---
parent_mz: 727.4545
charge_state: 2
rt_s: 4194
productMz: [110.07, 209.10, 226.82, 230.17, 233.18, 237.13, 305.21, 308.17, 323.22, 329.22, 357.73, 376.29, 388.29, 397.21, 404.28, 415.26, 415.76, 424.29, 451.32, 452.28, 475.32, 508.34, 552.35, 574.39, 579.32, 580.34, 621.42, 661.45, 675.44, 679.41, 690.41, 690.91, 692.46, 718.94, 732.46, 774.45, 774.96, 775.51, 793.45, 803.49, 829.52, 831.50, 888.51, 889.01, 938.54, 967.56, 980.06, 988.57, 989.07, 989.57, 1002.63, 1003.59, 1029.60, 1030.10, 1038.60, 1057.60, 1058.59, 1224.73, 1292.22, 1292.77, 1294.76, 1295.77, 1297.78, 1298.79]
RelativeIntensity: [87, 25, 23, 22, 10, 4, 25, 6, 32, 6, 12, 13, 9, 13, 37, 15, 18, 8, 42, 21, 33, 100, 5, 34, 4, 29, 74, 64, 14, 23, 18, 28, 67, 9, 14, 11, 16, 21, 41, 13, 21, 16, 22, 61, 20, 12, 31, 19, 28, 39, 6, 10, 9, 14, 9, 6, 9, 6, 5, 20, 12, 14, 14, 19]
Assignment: (tmtpro)-FQVNPLK(tmtpro)
How sure: 0.95
Modifications: a TMTpro tag on the N-terminus and a TMTpro tag on K7; Molecular formula: C56[13C]14H114N12[15N]4O16; Theoretical neutral mass: 1452.8950 Da; Explained intensity: 19%; Bond coverage: 5 of 6; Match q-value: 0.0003; From protein: Homogentisate 1,2-dioxygenase (hmgA, Q6MIH3); Protein positions: 194-200; Species: Bdellovibrio bacteriovorus; Precursor neutral mass: 1452.894 Da; Stretches of unproven order: P5-L6
Labelled peaks:
ion	m/z
whole tag	305.21
a1	424.29
y1	451.32
b1	452.28
a2	552.35
b2	580.34
y3	661.45
b3	679.41
precursor-NH3++	718.94
b4	793.45
y6	1002.63
b6	1003.59

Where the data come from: Sample organism: Bdellovibrio bacteriovorus HD100. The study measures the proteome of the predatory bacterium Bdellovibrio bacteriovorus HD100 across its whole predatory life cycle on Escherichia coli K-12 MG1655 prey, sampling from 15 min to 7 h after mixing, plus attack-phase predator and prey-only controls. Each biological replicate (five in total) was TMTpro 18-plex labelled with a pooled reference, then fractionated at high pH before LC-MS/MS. The sample: strain: HD100 and K-12 MG1655; material: cell pellet; genotype: wild type; medium: Ca/HEPES buffer. The digest was prepared with trypsin. Data acquired on Orbitrap Fusion Lumos.